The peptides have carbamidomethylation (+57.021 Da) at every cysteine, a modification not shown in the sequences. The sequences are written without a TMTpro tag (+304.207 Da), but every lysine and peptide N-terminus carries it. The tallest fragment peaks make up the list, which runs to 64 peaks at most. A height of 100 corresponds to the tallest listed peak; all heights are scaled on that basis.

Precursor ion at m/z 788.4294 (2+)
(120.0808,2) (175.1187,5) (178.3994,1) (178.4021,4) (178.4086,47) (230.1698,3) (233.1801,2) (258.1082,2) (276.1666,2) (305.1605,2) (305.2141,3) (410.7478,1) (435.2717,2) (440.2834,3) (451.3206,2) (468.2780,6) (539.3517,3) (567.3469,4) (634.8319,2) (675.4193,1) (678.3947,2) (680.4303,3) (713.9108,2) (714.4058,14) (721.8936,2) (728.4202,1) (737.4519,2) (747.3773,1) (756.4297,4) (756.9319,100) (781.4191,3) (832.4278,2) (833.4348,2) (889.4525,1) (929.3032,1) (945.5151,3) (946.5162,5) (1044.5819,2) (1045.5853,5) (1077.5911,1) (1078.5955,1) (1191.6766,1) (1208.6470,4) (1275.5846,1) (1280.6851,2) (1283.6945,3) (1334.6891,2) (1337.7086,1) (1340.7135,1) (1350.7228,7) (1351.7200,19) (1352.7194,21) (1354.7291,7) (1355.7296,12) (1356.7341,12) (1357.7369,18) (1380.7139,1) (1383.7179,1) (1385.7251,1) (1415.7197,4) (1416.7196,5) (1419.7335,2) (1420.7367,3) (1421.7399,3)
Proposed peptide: YVLGM[+15.9949]QELFR, 0.90
Formula: C66[13C]7H115N15[15N]2O19S; Precursor error: -0.6 ppm; Matched intensity: 13%; Taxon: Homo sapiens
Peak annotations:
b(1): 468.2780
y(1): 175.1187
parent-CH4SO++: 756.4297
b(2): 567.3469
y(8)-CH4SO: 945.5151
b(3): 680.4303
a(1): 440.2834
intact tag: 305.2141
a(2): 539.3517
y(3): 435.2717
y(2)-NH3: 305.1605
y(9)-CH4SO: 1044.5819
b(4): 737.4519
y(7)-CH4SO: 832.4278
F immonium: 120.0808
b(7)-CH4SO M+1: 1078.5955
b(7)-CH4SO: 1077.5911

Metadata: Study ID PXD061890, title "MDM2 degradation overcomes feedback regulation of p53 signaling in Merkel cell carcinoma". Species of origin: Homo sapiens. Digestion: trypsin. Acquisition details: instrument Orbitrap Fusion Lumos, fragmentation HCD.